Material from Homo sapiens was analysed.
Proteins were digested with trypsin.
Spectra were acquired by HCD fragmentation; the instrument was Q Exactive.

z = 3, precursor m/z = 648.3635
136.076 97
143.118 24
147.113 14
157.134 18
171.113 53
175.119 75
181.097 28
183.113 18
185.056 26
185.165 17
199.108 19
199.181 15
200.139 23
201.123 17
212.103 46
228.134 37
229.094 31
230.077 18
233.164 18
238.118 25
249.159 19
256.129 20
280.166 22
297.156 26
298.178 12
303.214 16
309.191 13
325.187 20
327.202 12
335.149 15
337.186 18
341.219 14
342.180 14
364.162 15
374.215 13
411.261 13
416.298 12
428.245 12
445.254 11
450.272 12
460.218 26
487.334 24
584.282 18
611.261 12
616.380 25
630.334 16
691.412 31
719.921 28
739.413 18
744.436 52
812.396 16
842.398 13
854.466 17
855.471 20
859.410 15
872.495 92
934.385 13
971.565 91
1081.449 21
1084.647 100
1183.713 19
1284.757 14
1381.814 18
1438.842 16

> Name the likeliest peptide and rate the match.
LGGNYGPTVLVQQEALKR, probability 0.99

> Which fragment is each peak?
136.08 (Y immonium); 143.12 (a2); 171.11 (b2); 175.12 (y1); 181.10 (internal PT-H2O); 183.11 (internal TV-H2O); 199.11 (internal PT); 200.14 (a3); 201.12 (internal TV); 228.13 (b3); 229.09 (internal GGN); 238.12 (internal GPT-H2O); 256.13 (internal GPT); 280.17 (internal PTV-H2O); 298.18 (internal PTV); 303.21 (y2); 341.22 (internal LVQ); 342.18 (b4); 411.26 (internal PTVL); 416.30 (y3); 487.33 (y4); 616.38 (y5); 691.41 (y12++); 719.92 (y13++); 744.44 (y6); 842.40 (b9-NH3); 855.47 (y7-NH3); 872.50 (y7); 971.57 (y8); 1084.65 (y9); 1183.71 (y10); 1284.76 (y11); 1381.81 (y12); 1438.84 (y13)

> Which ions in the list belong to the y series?
y1, y2, y3, y4, y5, y6, y7, y8, y9, y10, y11, y12 and y13.

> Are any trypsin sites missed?
1 skipped, after K17.

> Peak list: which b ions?
b2, b3 and b4.

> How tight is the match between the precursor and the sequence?
The calculated m/z is 648.3618, so the error is +2.6 ppm.